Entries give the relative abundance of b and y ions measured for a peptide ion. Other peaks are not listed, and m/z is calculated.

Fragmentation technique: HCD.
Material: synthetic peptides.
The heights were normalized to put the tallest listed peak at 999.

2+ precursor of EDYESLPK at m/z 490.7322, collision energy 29
147.113 116 y1
244.166 999 y2
245.077 77 b2
357.250 120 y3
368.697 94 y6++
408.140 20 b3
426.211 4 y7++
444.282 446 y4
573.324 373 y5
736.388 248 y6
851.415 64 y7

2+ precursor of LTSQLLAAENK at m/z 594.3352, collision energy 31
147.113 264 y1
215.139 682 b2
261.156 342 y2
390.198 224 y3
430.230 264 b4
443.753 31 y8++
461.235 447 y4
487.269 40 y9++
532.273 939 y5
543.314 144 b5
645.357 999 y6
758.441 718 y7
886.499 179 y8
973.531 902 y9
1074.579 274 y10

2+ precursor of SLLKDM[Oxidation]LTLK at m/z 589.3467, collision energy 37
147.113 519 y1
201.123 999 b2
260.197 269 y2
314.207 56 b3
352.686 23 b6++
361.245 208 y3
432.747 182 y7++
442.302 18 b4
459.752 38 b8++
474.329 87 y4
545.831 33 y9++
621.364 117 y5
704.365 90 b6
736.391 384 y6
817.449 59 b7
864.486 366 y7
918.496 24 b8

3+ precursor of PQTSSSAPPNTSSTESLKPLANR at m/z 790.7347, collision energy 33
175.119 58 y1
226.119 307 b2
327.166 187 b3
414.198 37 b4
570.336 422 y5
588.262 25 b6
608.338 20 y11++
659.299 51 b7
698.431 91 y6
702.378 18 y13++
756.352 45 b8
759.400 35 y14++
807.926 138 y15++
811.515 46 y7
856.452 999 y16++
891.971 62 y17++
898.547 91 y8
967.448 27 b10
1022.519 34 y20++
1027.589 59 y9
1073.043 25 y21++
1128.637 58 y10
1215.669 53 y11
1302.701 55 y12
1403.749 22 y13
1517.792 27 y14
1614.845 63 y15
1711.897 37 y16

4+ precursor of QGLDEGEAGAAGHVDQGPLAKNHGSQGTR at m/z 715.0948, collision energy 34
175.119 133 y1
186.087 380 b2
286.139 65 y8+++
299.171 313 b3
333.188 57 y3
371.683 298 y7++
414.198 67 b4
428.705 207 y8++
461.247 42 y4
492.752 171 y9++
528.271 171 y10++
543.241 36 b5
548.279 96 y5
601.307 266 y17+++
605.300 578 y6
620.314 287 y18+++
633.339 197 y12++
643.993 275 y19+++
661.850 331 y13++
667.672 165 y20+++
667.992 158 b21+++
686.679 753 y21+++
710.358 950 y22+++
725.879 303 y14++
742.359 728 y7
753.372 169 y23+++
772.379 999 y24+++
783.393 652 y15++
815.394 246 y25+++
832.927 551 y16++
842.397 57 b26+++
853.736 266 y26+++
856.402 579 y8
891.431 64 y27+++
901.456 294 y17++
929.967 508 y18++
965.486 318 y19++
984.497 223 y9
1001.004 104 y20++
1029.515 300 y21++
1055.534 119 y10
1065.033 209 y22++
1158.065 42 y24++
1322.692 49 y13
1450.751 41 y14

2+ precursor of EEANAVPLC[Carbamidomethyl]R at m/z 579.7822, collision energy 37
175.119 99 y1
259.092 95 b2
330.130 20 b3
335.150 13 y2
444.173 8 b4
448.234 21 y3
515.210 11 b5
545.286 999 y4
644.355 217 y5
715.392 151 y6
829.435 141 y7
900.472 166 y8

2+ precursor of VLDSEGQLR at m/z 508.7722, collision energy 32
175.119 47 y1
213.160 173 b2
288.203 16 y2
328.187 47 b3
345.182 3 y6++
402.696 3 y7++
415.219 7 b4
416.262 11 y3
459.238 12 y8++
473.283 161 y4
544.261 2 b5
602.326 81 y5
689.358 323 y6
804.385 999 y7
842.425 81 b8
917.469 167 y8

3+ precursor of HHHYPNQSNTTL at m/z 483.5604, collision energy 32
132.102 999 y1
233.150 460 y2
275.125 563 b2
393.675 238 b6++
412.184 584 b3
457.704 680 b7++
501.220 306 b8++
558.242 648 b9++
575.247 596 b4

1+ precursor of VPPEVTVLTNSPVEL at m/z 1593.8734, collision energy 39
197.128 336 b2
294.181 41 b3
423.224 999 b4
457.266 100 y4
522.292 89 b5
623.340 408 b6
722.408 106 b7

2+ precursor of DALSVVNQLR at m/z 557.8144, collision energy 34
175.119 133 y1
187.071 483 b2
288.203 73 y2
300.155 224 b3
315.190 11 y5++
364.724 17 y6++
387.187 119 b4
408.240 7 y7++
416.262 54 y3
464.782 14 y8++
486.256 15 b5
530.305 363 y4
585.324 5 b6
629.373 849 y5
699.367 2 b7
728.441 413 y6
815.473 999 y7
827.426 4 b8
928.557 91 y8

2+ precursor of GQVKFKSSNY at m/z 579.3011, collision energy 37
182.081 130 y1
186.087 999 b2
285.156 123 b3
296.124 61 y2
383.156 12 y3
388.227 6 b7++
413.251 23 b4
431.743 19 b8++
437.227 23 y7++
470.188 18 y4
486.761 15 y8++
488.764 20 b9++
560.319 93 b5
598.283 111 y5
688.414 18 b6
745.352 131 y6
775.446 21 b7
862.478 19 b8
873.446 134 y7
972.515 51 y8
976.521 7 b9

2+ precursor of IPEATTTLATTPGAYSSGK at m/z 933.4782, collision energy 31
147.113 27 y1
204.134 87 y2
211.144 161 b2
291.166 125 y3
340.187 169 b3
378.198 231 y4
411.224 146 b4
512.271 108 b5
541.262 170 y5
612.299 49 y6
613.319 57 b6
669.320 54 y7
714.367 110 b7
766.373 999 y8
827.451 61 b8
867.421 273 y9
876.936 109 y18++
898.488 59 b9
968.468 345 y10
999.536 22 b10
1039.505 447 y11
1152.589 188 y12
1253.637 173 y13
1254.658 158 b13
1325.695 8 b14
1354.685 122 y14
1455.733 76 y15
1526.770 34 y16
1655.812 11 y17

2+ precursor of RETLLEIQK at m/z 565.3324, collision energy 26
147.113 359 y1
275.171 306 y2
286.151 20 b2
307.187 23 b5++
371.708 95 b6++
387.199 15 b3
388.255 295 y3
428.250 73 b7++
492.280 13 b8++
500.283 89 b4
517.298 74 y4
613.367 223 b5
630.382 34 y5
742.409 999 b6
844.514 19 y7
855.493 682 b7
983.552 501 b8

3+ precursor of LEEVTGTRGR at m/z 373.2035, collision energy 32
175.119 140 y1
194.624 8 y3++
232.140 78 y2
243.134 138 b2
245.148 14 y4++
273.659 74 y5++
324.183 238 y6++
372.177 8 b3
373.717 528 y7++
388.242 8 y3
438.238 999 y8++
443.735 3 b8++
489.289 12 y4
502.760 870 y9++
546.311 61 y5
647.358 117 y6
746.427 21 y7
875.469 3 y8